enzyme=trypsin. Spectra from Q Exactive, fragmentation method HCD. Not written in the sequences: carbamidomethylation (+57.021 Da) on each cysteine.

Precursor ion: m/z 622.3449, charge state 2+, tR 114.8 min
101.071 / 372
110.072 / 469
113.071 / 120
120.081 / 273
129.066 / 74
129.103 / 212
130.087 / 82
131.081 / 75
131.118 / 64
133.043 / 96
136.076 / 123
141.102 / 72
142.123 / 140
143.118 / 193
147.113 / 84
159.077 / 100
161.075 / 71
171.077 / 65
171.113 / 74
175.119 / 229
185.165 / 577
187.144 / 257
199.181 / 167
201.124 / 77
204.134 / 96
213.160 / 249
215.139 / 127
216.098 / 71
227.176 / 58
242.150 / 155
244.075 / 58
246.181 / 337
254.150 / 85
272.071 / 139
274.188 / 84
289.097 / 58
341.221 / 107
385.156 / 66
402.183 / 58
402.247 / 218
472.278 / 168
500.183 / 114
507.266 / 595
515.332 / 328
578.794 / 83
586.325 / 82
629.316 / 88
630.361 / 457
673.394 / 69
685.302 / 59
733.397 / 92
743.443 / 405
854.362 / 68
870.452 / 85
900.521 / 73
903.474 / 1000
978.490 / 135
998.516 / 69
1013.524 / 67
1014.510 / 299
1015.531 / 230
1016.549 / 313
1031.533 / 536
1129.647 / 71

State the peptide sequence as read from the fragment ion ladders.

Since the precursor at m/z 622.3449 has charge 2+, its neutral mass is 1242.675 Da.

Series: y; read from: C-terminus; start: water plus a proton (19.018):
y1 175.119: +156.101 = R
y2 274.188: +99.069 = V
y3 402.247: +128.059 = Q
y4 515.332: +113.085 = L/I
y5 630.361: +115.029 = D
y6 743.443: +113.082 = L/I
y7 903.474: +160.031 = C(+57.02)
y8 1031.533: +128.059 = Q
From the last y ion up to MH+: 212.15 = a gap, perhaps L/I + V

Reading from the N-terminal end, the b series starts at a proton (1.007):
b2 213.160: +212.153 = a gap, perhaps L/I + V
b3 341.221: +128.061 = Q

These singly charged ions give only part of the sequence: {212.153}QCLDLQVR. Any L could be I.

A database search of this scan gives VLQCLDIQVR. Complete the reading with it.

212.153: VL, 212.152 by calculation
Whole peptide: calculated 1242.675 Da, measured 1242.675.

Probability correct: 99%
Peak annotations: [(101.071, "imm. Q"), (133.043, "imm. C(cam)"), (175.119, "y1"), (185.165, "a2"), (213.160, "b2"), (242.150, "internal-LQ"), (274.188, "y2"), (289.097, "internal-QC"), (341.221, "b3"), (402.183, "internal-LQC"), (402.247, "y3"), (507.266, "y8-H2O(2+)"), (515.332, "y4"), (630.361, "y5"), (743.443, "y6"), (903.474, "y7"), (1013.524, "y8-H2O"), (1014.510, "y8-NH3"), (1031.533, "y8")]